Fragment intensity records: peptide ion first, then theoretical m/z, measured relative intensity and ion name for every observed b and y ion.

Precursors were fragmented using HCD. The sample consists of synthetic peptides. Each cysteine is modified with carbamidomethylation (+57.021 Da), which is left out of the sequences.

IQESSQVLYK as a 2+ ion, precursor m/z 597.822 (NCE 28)
(147.113,80) y1
(242.150,690) b2
(310.176,160) y2
(371.193,110) b3
(412.729,20) y7 2+
(423.260,140) y3
(458.225,10) b4
(522.329,70) y4
(541.280,170) y9 2+
(650.387,40) y5
(737.419,90) y6
(772.384,20) b7
(824.451,300) y7
(953.494,1000) y8
(1081.552,90) y9

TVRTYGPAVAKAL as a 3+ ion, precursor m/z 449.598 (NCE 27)
(132.102,60) y1
(201.123,50) b2
(203.139,40) y2
(251.173,60) y5 2+
(331.234,180) y3
(335.218,620) y7 2+
(339.682,70) b6 2+
(357.224,30) b3
(363.729,50) y8 2+
(388.208,140) b7 2+
(402.271,410) y4
(423.727,90) b8 2+
(458.272,40) b4
(473.261,10) b9 2+
(501.340,380) y5
(508.780,20) b10 2+
(572.377,330) y6
(573.835,170) y11 2+
(608.346,30) b12 2+
(621.336,130) b5
(623.369,30) y12 2+
(669.429,70) y7
(678.357,1000) b6
(726.451,30) y8
(846.447,180) b8
(1016.552,10) b10

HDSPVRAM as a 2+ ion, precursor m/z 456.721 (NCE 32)
(150.058,30) y1
(221.095,20) y2
(253.093,590) b2
(340.125,80) b3
(346.677,60) b6 2+
(377.197,40) y3
(382.196,40) b7 2+
(476.265,20) y4
(536.246,40) b5
(573.318,260) y5
(660.350,1000) y6
(775.377,720) y7

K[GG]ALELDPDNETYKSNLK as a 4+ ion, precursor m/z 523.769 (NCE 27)
(147.113,20) y1
(197.127,10) y5 3+
(314.182,60) b2
(392.714,30) b6 2+
(427.266,100) b3
(436.886,490) y11 3+
(461.272,30) y4
(475.228,30) y12 3+
(548.785,70) y9 2+
(556.309,320) b4
(589.367,10) y5
(606.299,110) y10 2+
(654.825,1000) y11 2+
(669.393,140) b5
(712.339,160) y12 2+
(752.430,20) y6
(768.881,40) y13 2+
(784.420,90) b6
(833.402,20) y14 2+
(853.478,30) y7
(1096.563,20) y9
(1211.590,10) y10

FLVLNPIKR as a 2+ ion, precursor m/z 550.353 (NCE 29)
(175.119,130) y1
(261.160,1000) b2
(303.214,30) y2
(314.200,60) y5 2+
(360.228,400) b3
(370.742,100) y6 2+
(416.298,10) y3
(420.277,580) y7 2+
(473.312,50) b4
(476.819,280) y8 2+
(513.351,550) y4
(587.355,30) b5
(627.394,660) y5
(740.478,940) y6
(839.546,980) y7
(952.630,70) y8